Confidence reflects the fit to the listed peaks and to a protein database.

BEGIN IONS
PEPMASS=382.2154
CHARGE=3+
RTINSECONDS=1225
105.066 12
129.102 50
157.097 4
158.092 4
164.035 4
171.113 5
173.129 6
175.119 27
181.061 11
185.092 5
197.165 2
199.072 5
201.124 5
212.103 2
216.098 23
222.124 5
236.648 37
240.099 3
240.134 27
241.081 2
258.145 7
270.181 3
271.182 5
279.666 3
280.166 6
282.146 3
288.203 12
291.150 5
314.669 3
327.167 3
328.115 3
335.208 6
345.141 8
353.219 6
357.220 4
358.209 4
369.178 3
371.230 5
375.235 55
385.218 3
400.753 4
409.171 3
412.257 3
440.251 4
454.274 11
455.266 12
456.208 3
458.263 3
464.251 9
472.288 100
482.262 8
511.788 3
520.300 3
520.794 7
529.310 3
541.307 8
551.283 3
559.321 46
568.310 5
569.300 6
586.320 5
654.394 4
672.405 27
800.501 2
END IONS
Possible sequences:
1) SQEKLSPSLR (prob. 99%)
Modified residues: none | Chemical formula: C48H85N15O17 | Calculated monoisotopic mass: 1143.6248 Da | Precursor mass error: -0.4 ppm | Cleavages seen: 8 of 9 | Measured neutral mass: 1143.624 Da
What each peak is:
157.097: internal SP-CO
158.092: y1-NH3
173.129: internal LS-CO
175.119: y1
185.092: internal SP
199.072: b2-NH3
201.124: internal LS
216.098: b2
236.648: y4++
240.134: internal EK-H2O
258.145: internal EK
280.166: y5++
288.203: y2
328.115: b3-NH3
345.141: b3
353.219: internal EKL-H2O
358.209: y3-NH3
371.230: internal EKL
375.235: y3
400.753: y7++
454.274: y4-H2O
455.266: y4-NH3
456.208: b4-NH3
458.263: internal EKLS
472.288: y4
520.300: y9-H2O++
520.794: y9-NH3++
541.307: y5-H2O
559.321: y5
568.310: b5-H2O
569.300: b5-NH3
586.320: b5
654.394: y6-H2O
672.405: y6
800.501: y7

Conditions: Peptide fragmentation: HCD. The peptides are synthetic standards.